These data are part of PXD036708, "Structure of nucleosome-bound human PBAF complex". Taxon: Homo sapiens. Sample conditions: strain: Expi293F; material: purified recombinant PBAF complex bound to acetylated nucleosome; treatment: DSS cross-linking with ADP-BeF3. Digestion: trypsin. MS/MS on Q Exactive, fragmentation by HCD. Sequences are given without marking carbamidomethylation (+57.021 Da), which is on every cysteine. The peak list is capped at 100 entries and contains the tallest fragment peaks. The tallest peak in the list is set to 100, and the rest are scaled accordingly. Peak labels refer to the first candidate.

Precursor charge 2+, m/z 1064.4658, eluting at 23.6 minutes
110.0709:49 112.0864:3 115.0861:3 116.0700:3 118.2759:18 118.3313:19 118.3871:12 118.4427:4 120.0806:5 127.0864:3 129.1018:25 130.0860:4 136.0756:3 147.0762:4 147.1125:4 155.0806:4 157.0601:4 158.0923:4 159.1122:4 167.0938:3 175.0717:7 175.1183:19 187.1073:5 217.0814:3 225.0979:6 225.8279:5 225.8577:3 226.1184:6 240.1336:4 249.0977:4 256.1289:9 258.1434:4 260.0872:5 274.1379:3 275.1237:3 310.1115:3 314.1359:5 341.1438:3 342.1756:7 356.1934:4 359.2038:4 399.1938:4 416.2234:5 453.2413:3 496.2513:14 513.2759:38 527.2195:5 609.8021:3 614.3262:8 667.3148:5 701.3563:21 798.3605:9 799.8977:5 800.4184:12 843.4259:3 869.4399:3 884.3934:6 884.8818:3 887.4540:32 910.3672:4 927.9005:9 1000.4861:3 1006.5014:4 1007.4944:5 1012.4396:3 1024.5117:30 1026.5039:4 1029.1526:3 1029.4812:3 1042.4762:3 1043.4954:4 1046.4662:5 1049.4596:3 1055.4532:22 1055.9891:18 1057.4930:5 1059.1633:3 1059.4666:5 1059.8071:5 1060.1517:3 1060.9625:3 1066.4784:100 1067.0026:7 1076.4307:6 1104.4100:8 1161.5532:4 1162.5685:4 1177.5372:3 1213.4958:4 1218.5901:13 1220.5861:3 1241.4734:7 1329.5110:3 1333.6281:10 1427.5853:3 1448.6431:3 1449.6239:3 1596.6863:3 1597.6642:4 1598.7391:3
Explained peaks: 110.0709 -> immonium H, 513.2759 -> y(5), 887.4540 -> y(9), 1024.5117 -> y(10), 1055.4532 -> prec-H2O 2+, 701.3563 -> y(7), 175.1183 -> y(1), 496.2513 -> y(5)-NH3, 1218.5901 -> y(12), 800.4184 -> y(8), 1333.6281 -> y(13), 798.3605 -> y(15) 2+, 927.9005 -> y(18) 2+, 256.1289 -> b(3)-H2O, 614.3262 -> y(6), 1104.4100 -> b(11), 175.0717 -> b(2), 342.1756 -> y(3)-NH3, 1241.4734 -> b(12), 1076.4307 -> a(11), 884.3934 -> y(17) 2+, 225.0979 -> int(HS), 120.0806 -> immonium F, 260.0872 -> int(SGD), 667.3148 -> y(13) 2+, 1007.4944 -> y(10)-NH3, 416.2234 -> y(4), 187.1073 -> int(SV), 399.1938 -> y(4)-NH3, 159.1122 -> int(SV-CO), 155.0806 -> int(PG), 1597.6642 -> b(16)-H2O, 1006.5014 -> y(10)-H2O, 1161.5532 -> y(11), 157.0601 -> b(2)-H2O, 359.2038 -> y(3), 147.0762 -> a(2), 158.0923 -> y(1)-NH3, 609.8021 -> y(12) 2+, 1448.6431 -> y(14), 274.1379 -> b(3), 1427.5853 -> b(14), 127.0864 -> int(PG-CO), 310.1115 -> int(DGH), 275.1237 -> int(HH), 1012.4396 -> y(20)-NH3 2+, 112.0864 -> immonium R-NH3, 869.4399 -> y(9)-H2O
Call: SSVSGDFDDGHHSVSTPGPSR
Conf.: 99%
Modified residues: none
Monoisotopic mass: 2126.9253 Da
Precursor error: -3.9 ppm
Explained intensity: 55%
Cleavages seen: 17 of 20
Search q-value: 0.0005
Protein match: Protein polybromo-1 (PBRM1, Q86U86)
Location: 13-33
Peptide ends: one end was not made by the enzyme
Residues whose order the peaks leave open: G5-D6, P19-S20